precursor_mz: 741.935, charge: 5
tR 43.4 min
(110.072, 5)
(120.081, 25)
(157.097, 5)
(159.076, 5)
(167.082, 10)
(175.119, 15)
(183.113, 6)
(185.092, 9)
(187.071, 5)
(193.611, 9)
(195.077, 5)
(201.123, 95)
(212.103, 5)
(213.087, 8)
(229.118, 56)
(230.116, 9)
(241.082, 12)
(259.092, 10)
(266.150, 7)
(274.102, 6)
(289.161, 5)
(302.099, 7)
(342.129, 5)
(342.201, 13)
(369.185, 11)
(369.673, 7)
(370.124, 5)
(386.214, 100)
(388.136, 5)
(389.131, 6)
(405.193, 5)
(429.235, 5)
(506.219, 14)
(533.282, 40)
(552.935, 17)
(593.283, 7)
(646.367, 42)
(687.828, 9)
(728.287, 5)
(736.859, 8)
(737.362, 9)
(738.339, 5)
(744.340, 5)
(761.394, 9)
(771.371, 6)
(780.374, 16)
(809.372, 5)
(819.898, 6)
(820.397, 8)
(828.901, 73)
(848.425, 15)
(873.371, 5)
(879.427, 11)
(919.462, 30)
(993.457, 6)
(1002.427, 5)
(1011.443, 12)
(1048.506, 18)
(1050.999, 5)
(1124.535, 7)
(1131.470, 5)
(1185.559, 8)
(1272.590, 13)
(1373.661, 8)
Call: DLLSGEEEEETQSSADDLTPSVTSHEASDLFPNR [almost certain, 99%]
Elemental formula: C153H237N41O66 | Intensity explained: 87% | Bonds covered: 22 of 33 | Protein's organism: Homo sapiens | Measured neutral mass: 3704.639 Da | Residues the ladder does not order: D1-L2, G5-E7, T11-A15, D16-L18, V22-T23
Fragment assignments: 110.07 = immonium H, 120.08 = immonium F, 157.10 = internal PS-CO, 159.08 = internal SA, 167.08 = internal PS-H2O, 175.12 = y1, 185.09 = internal PS, 187.07 = internal GE, 193.61 = y3(2+), 201.12 = a2, 212.10 = internal PN, 229.12 = b2, 241.08 = internal EE-H2O, 259.09 = internal EE, 274.10 = internal SGE, 289.16 = y2, 302.10 = internal ADD, 342.20 = b3, 369.19 = y3-NH3, 370.12 = internal EEE-H2O, 386.21 = y3, 388.14 = internal EEE, 389.13 = internal SADD, 429.24 = b4, 533.28 = y4, 552.94 = y15(3+), 593.28 = y10(2+), 646.37 = y5, 736.86 = y13(2+), 737.36 = y13(2+) iso1, 738.34 = precursor-H2O(5+), 744.34 = b7, 761.39 = y6, 771.37 = y14-H2O(2+), 780.37 = y14(2+), 819.90 = y15-H2O(2+), 820.40 = y15-NH3(2+), 828.90 = y15(2+), 848.43 = y7, 879.43 = y16(2+), 919.46 = y8, 1002.43 = b9, 1048.51 = y9, 1051.00 = y19(2+), 1131.47 = b10, 1185.56 = y10, 1272.59 = y11

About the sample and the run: This one is from Homo sapiens. Digest: trypsin. How were the ions fragmented? By HCD.